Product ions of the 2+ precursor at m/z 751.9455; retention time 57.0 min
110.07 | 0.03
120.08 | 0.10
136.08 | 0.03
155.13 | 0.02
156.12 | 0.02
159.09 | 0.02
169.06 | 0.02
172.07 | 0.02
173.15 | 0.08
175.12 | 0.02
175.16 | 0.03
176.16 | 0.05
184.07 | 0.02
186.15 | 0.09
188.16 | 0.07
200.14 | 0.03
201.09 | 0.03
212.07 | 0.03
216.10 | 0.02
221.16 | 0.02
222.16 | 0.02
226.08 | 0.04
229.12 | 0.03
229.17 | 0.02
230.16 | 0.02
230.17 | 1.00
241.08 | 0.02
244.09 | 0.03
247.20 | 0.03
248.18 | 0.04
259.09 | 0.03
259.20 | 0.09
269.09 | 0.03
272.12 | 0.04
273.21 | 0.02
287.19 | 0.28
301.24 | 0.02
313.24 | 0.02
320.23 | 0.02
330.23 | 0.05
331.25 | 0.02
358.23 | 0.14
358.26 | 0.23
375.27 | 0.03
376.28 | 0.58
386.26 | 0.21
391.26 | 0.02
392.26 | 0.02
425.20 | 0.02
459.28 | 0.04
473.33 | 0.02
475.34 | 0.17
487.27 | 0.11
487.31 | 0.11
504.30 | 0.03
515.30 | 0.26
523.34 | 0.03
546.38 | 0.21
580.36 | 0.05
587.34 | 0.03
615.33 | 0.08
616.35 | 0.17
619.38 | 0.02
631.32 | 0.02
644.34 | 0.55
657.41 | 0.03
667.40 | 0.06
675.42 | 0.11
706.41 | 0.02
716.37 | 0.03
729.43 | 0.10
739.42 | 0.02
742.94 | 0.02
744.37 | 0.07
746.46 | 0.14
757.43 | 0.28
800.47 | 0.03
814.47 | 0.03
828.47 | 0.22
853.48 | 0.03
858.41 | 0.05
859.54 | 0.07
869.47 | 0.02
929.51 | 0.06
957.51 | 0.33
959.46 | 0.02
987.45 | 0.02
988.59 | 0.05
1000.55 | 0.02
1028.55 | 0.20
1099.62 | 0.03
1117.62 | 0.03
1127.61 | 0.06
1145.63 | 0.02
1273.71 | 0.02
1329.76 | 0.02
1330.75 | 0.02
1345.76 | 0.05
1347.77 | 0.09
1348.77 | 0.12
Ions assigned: 376.28 = y1 +K(+229.16) | 475.34 = y2 +V | 546.38 = y3 +A | 675.42 = y4 +E | 746.46 = y5 +A | 859.54 = y6 +L | 988.59 = y7 +E | 1117.62 = y8 +E | 287.19 = b1 +(+229.16)-G | 386.26 = b2 +V | 515.30 = b3 +E | 644.34 = b4 +E | 757.43 = b5 +L | 828.47 = b6 +A | 957.51 = b7 +E | 1028.55 = b8 +A | 1127.61 = b9 +V | 657.41 = y4-H2O | 729.43 = y5-NH3 | 1099.62 = y8-H2O | 739.42 = b5-H2O | 259.20 = a1 | 358.26 = a2 | 487.31 = a3 | 616.35 = a4 | 800.47 = a6 | 929.51 = a7 | 1000.55 = a8 | 742.94 = p-H2O^2+ | 201.09 = internal AE | 229.12 = internal VE | 241.08 = internal EE-H2O | 259.09 = internal EE | 272.12 = internal AEA | 230.17 = intact tag
Best candidate: (+229.16)-GVEELAEAVK(+229.16) (high)
PTMs: a TMT 6/10/11-plex tag on the N-terminus and a TMT 6/10/11-plex tag on K10; Molecular formula: C61[13C]8H117N13[15N]2O21; Monoisotopic mass: 1501.8758 Da; Share of listed intensity explained: 71%; Bonds covered: 9 of 9; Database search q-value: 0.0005; Observed mass: 1501.876 Da

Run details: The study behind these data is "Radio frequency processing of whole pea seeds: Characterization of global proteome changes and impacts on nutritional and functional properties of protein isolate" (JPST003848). Species sampled: Lathyrus oleraceus subsp. oleraceus. The sample was digested using trypsin. The mass spectrometer used was Q Exactive, with HCD as the fragmentation method.